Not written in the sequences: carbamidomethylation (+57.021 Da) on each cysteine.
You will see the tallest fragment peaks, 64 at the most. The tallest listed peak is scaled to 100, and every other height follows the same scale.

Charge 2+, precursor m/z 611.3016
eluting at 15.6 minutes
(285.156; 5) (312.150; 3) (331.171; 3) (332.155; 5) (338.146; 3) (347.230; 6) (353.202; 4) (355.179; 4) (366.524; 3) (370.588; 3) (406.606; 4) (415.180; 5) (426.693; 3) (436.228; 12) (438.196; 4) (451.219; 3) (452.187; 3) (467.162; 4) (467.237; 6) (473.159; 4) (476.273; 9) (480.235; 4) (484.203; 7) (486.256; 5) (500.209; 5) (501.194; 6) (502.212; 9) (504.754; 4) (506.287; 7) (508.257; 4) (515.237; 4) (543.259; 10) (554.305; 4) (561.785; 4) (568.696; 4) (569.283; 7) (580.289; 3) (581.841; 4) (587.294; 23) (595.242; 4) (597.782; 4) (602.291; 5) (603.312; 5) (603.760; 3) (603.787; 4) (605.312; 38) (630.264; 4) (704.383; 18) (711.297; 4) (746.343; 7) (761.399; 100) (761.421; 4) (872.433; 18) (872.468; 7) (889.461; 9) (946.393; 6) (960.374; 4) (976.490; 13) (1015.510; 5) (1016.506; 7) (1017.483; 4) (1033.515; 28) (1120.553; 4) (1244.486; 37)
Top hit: TSGSQGVEESLK
Match probability: 99%
Modified residues: none; Monoisotopic mass: 1220.5885 Da; Precursor error: +0.2 ppm; Explained intensity: 60%; Bonds covered: 9 of 11; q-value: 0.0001; Observed mass: 1220.589 Da
Fragment matches:
(285.156; 5)(internal-QGV) (312.150; 3)(unknown) (331.171; 3)(unknown) (332.155; 5)(unknown) (338.146; 3)(unknown) (347.230; 6)(y3) (353.202; 4)(unknown) (355.179; 4)(unknown) (366.524; 3)(unknown) (370.588; 3)(unknown) (406.606; 4)(unknown) (415.180; 5)(internal-GVEE) (426.693; 3)(unknown) (436.228; 12)(y8-H2O^2) (438.196; 4)(unknown) (451.219; 3)(unknown) (452.187; 3)(unknown) (467.162; 4)(unknown) (467.237; 6)(unknown) (473.159; 4)(unknown) (476.273; 9)(y4) (480.235; 4)(y9-NH3^2) (484.203; 7)(unknown) (486.256; 5)(unknown) (500.209; 5)(b6-H2O) (501.194; 6)(b6-NH3) (502.212; 9)(unknown) (504.754; 4)(unknown) (506.287; 7)(unknown) (508.257; 4)(y10-H2O^2) (515.237; 4)(unknown) (543.259; 10)(unknown) (554.305; 4)(unknown) (561.785; 4)(unknown) (568.696; 4)(unknown) (569.283; 7)(unknown) (580.289; 3)(unknown) (581.841; 4)(unknown) (587.294; 23)(y5-H2O) (595.242; 4)(unknown) (597.782; 4)(unknown) (602.291; 5)(precursor-H2O^2) (603.312; 5)(unknown) (603.760; 3)(unknown) (603.787; 4)(unknown) (605.312; 38)(y5) (630.264; 4)(unknown) (704.383; 18)(y6) (711.297; 4)(unknown) (746.343; 7)(b8) (761.399; 100)(y7) (761.421; 4)(unknown) (872.433; 18)(y8-NH3) (872.468; 7)(unknown) (889.461; 9)(y8) (946.393; 6)(unknown) (960.374; 4)(unknown) (976.490; 13)(y9) (1015.510; 5)(y10-H2O) (1016.506; 7)(y10-NH3) (1017.483; 4)(unknown) (1033.515; 28)(y10) (1120.553; 4)(y11) (1244.486; 37)(unknown)

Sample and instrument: Proteins were proteolysed with trypsin. Instrument | timsTOF Pro.